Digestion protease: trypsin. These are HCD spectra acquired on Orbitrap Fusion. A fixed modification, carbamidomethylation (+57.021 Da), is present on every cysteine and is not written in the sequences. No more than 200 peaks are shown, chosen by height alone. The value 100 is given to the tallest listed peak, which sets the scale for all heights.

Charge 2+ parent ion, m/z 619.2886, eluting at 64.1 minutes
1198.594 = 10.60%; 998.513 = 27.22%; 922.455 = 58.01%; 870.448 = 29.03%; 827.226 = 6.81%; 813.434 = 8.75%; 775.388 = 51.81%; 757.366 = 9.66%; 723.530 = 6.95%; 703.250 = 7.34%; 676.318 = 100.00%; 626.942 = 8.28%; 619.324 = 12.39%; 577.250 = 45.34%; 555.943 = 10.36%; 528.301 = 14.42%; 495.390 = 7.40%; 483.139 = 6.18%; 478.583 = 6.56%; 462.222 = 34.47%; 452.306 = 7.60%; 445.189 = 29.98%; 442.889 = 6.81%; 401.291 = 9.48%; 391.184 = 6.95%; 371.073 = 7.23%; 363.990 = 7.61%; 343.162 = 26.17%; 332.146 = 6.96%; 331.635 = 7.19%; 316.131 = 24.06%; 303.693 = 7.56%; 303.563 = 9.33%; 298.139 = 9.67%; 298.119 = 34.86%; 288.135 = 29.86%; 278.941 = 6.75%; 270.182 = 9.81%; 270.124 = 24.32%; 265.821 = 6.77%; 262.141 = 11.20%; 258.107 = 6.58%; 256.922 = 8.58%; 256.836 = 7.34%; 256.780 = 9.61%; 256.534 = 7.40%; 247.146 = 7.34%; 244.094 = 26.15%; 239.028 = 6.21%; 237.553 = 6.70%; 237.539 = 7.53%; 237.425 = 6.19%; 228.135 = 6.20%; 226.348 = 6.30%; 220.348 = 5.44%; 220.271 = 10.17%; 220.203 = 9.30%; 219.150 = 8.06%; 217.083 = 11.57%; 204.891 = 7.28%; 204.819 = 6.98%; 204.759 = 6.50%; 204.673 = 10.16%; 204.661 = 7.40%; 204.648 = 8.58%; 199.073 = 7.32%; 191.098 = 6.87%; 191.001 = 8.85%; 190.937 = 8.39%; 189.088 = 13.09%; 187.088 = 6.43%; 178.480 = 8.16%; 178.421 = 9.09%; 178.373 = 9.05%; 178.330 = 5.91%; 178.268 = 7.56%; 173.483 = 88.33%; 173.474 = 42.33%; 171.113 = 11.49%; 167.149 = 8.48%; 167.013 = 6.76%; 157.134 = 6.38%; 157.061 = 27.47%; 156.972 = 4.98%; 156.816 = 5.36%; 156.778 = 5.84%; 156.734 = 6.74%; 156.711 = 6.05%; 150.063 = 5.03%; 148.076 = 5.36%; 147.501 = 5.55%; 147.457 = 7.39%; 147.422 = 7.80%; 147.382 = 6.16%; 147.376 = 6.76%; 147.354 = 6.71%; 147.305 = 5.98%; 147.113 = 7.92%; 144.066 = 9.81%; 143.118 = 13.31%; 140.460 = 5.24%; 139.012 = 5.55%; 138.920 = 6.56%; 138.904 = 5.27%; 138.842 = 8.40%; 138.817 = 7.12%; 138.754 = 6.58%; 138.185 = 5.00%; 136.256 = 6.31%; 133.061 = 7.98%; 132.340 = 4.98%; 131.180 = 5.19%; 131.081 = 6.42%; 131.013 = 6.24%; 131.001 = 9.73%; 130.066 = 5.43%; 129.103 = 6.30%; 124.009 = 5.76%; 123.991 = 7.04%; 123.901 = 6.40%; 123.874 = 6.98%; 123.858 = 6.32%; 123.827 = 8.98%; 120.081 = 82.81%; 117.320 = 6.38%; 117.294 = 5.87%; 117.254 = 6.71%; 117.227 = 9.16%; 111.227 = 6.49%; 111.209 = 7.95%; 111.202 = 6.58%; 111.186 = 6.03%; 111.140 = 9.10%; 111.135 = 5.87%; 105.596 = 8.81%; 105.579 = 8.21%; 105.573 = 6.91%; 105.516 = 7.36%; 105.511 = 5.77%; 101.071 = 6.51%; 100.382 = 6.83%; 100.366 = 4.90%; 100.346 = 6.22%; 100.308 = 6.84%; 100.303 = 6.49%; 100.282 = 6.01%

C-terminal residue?
That is lysine (K).

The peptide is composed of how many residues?
It has 10 residues.

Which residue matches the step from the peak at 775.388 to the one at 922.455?
They sit 147.067 apart, and that matches phenylalanine (F) (residue mass 147.068).

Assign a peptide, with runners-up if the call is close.
EWFVVDAEDK 99%

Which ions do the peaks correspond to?
120.081 -> Imm-F | 129.103 -> y1-18 | 147.113 -> y1 | 262.141 -> y2 | 288.135 -> a2 | 298.119 -> b2-18 | 316.131 -> b2 | 391.184 -> y3 | 445.189 -> b3-18 | 462.222 -> y4 | 577.250 -> y5 | 676.318 -> y6 | 775.388 -> y7 | 922.455 -> y8

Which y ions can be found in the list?
y1, y2, y3, y4, y5, y6, y7 and y8.

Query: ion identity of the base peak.
At m/z 676.318: y6, corresponding to the last 6 residues (VDAEDK), charge 1+.